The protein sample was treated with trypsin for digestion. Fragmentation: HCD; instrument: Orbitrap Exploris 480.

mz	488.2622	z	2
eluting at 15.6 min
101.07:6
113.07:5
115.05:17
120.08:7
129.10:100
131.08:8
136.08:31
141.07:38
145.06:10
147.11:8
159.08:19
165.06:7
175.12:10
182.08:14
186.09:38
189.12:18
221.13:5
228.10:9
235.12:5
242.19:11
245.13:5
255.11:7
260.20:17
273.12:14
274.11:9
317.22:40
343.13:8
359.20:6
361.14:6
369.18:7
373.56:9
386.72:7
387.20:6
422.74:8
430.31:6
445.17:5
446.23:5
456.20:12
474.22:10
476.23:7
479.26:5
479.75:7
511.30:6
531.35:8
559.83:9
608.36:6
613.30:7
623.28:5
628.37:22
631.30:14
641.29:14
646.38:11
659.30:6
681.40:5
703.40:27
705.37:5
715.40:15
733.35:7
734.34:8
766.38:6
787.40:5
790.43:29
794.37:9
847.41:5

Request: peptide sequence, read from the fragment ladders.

The precursor m/z of 488.2622 at charge 2+ translates to a neutral mass of 974.510 Da.

y series, read from the C-terminus, starting from water plus a proton (19.018):
y2 189.12: +170.10 = a gap (could be A + V, or G + L/I, in either order)
y3 317.22: +128.10 = K
y4 430.31: +113.09 = L/I
y5 531.35: +101.04 = T
y6 646.38: +115.03 = D
y7 703.40: +57.02 = G
y8 790.43: +87.03 = S
From the last y ion to the whole peptide (MH+): 185.09 = a gap (could be A + N, or G + Q, in either order)

b-ion ladder, read starting at the N-terminus, from a single proton (1.007):
b 115.05: +114.04 = a mass that would fit N, or G + G
b 186.09: +71.04 = A
b 273.12: +87.03 = S
b 445.17: +172.05 = a gap (could be D + G, in either order)
b 659.30: +214.13 = a gap (could be L/I + T, in either order)
b 787.40: +128.10 = K
Remaining mass between the last b ion and MH+ - H2O: 170.11 = a gap (could be A + V, or G + L/I, in either order)

Putting the steps together: <114.04>ASGDTLK<170.10>. This is not a full sequence. Any L could be I.

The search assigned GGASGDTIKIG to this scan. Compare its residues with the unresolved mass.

The gap of 114.04 is GG, calculated 114.043.
The gap of 170.10 is IG, calculated 170.106.
Calculated mass 974.503 Da; observed 974.510 Da.

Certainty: 0.99
Peak annotations: 317.22 (y3), 186.09 (b3), 790.43 (y8), 703.40 (y7), 628.37 (y6-H2O), 189.12 (y2), 115.05 (b2), 273.12 (b4), 641.29 (b8-H2O), 646.38 (y6), 274.11 (internal-GDT), 531.35 (y5), 386.72 (y8-H2O²⁺), 479.75 (p-NH3²⁺), 255.11 (b4-H2O), 659.30 (b8), 361.14 (internal-SGDT), 430.31 (y4), 787.40 (b9), 479.26 (p-H2O²⁺), 445.17 (b6), 245.13 (a4)